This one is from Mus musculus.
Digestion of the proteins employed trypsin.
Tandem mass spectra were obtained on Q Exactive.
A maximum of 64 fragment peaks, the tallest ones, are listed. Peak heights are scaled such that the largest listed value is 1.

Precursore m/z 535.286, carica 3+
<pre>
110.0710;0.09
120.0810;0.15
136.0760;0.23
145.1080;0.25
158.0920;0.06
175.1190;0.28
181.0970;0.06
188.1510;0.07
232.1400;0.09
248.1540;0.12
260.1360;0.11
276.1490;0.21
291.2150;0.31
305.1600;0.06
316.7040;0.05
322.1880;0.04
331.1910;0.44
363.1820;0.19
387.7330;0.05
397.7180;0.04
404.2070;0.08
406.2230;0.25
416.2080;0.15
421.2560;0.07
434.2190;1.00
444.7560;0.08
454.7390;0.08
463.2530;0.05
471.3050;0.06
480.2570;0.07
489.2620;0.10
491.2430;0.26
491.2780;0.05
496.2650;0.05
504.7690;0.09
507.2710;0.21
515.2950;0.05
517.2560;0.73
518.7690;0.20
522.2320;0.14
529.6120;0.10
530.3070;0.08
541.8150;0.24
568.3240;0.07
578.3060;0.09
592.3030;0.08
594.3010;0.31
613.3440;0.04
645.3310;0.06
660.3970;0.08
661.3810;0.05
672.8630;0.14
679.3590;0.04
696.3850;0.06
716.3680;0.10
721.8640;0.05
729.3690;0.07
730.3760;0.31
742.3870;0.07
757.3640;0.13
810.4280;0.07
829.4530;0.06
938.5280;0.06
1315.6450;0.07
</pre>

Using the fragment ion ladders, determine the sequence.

Precursor: m/z 535.286; charge: 3+; neutral mass: 1602.836 Da.

From the C-terminus, the y series, with water plus one proton (19.018) as its origin:
y1 175.1190: +156.1012 = R
y2 322.1880: +147.0690 = F
y3 421.2560: +99.0680 = V
y4 568.3240: +147.0680 = F
y5 696.3850: +128.0610 = Q
y6 810.4280: +114.0430 = N
Interval from the last y ion to the full peptide (MH+): 793.42 = a gap of unknown composition

From the N-terminus, the b series, with one proton (1.007) as its origin:
b1 260.1360: +259.1287 = D with the terminal +144.10
b3 522.2320: +262.0960 = a gap that fits D + F, or M + M (order open)

b 522.2320 plus y 810.4280 differs from the neutral mass plus two protons by 272.19 = K(+144.10)

What the steps support is (+144.10)-D(262.0960 Da)K(+144.10)NQFVFR; they leave the rest open.

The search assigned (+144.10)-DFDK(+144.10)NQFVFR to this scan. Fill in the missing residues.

- FD: calculated 262.095, observed 262.0960
Whole peptide: calculated 1602.840 Da, measured 1602.836.

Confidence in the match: 0.99
Ion assignments: 120.0810: imm(F) | 145.1080: whole tag | 158.0920: y1-NH3 | 175.1190: y1 | 232.1400: a1 | 260.1360: b1 | 276.1490: y4-NH3++ | 305.1600: y2-NH3 | 322.1880: y2 | 397.7180: b4++ | 421.2560: y3 | 454.7390: b5++ | 518.7690: b6++ | 522.2320: b3 | 529.6120: prec-NH3+++ | 541.8150: y7++ | 568.3240: y4 | 592.3030: b7++ | 672.8630: y9++ | 679.3590: y5-NH3 | 696.3850: y5 | 810.4280: y6